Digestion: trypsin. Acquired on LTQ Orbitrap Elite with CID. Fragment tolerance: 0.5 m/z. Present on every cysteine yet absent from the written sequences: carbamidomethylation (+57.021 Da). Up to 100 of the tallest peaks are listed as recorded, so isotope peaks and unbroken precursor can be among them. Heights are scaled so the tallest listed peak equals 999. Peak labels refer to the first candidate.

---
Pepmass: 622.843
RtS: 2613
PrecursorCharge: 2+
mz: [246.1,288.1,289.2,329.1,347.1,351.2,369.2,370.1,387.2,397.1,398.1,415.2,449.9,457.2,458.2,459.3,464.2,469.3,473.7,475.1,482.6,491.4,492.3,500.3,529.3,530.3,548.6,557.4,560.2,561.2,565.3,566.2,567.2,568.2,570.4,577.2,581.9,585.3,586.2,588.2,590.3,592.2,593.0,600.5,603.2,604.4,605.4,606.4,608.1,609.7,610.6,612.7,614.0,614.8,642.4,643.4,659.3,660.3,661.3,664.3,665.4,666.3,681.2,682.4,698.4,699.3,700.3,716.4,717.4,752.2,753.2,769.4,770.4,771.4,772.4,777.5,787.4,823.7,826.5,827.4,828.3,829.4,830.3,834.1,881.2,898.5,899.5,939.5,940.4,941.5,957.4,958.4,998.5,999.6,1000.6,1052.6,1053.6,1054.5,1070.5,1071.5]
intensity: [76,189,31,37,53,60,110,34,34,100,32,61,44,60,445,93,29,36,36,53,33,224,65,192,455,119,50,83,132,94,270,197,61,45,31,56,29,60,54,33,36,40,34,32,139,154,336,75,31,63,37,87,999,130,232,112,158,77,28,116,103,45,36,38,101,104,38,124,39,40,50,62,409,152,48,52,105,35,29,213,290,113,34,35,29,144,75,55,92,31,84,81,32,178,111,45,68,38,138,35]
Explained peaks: b2 (246.1); y2 (288.1); b3-H2O (329.1); b3 (347.1); b4-H2O (457.2); y3 (458.2); y3 M+1 (459.3); b4 (475.1); y8^2 (500.3); y4 (529.3); y4 M+1 (530.3); y9^2 (557.4); b5 (603.2); p-H2O^2 (614.0); y5 (642.4); y5 M+1 (643.4); b6-H2O (698.4); b6-NH3 (699.3); b6-NH3 M+1 (700.3); b6 (716.4); b6 M+1 (717.4); b7-H2O (769.4); y6 (770.4); y6 M+1 (771.4); b7 (787.4); y7 (898.5); y7 M+1 (899.5); b8-H2O (939.5); b8-NH3 (940.4); b8-NH3 M+1 (941.5); b8 (957.4); y8 (999.6); y8 M+1 (1000.6); b9-H2O (1052.6); b9-NH3 (1053.6); b9-NH3 M+1 (1054.5); b9 (1070.5); b9 M+1 (1071.5)
Candidates:
1. MNTQQLAK(+42.01)LR (near certain, 99%)
Formula: C52H93N17O16S; Monoisotopic mass: 1243.6707 Da; Backbone bonds with an ion: 9 of 9; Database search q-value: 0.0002; Neutral mass: 1243.671 Da; Order not shown by the fragments: none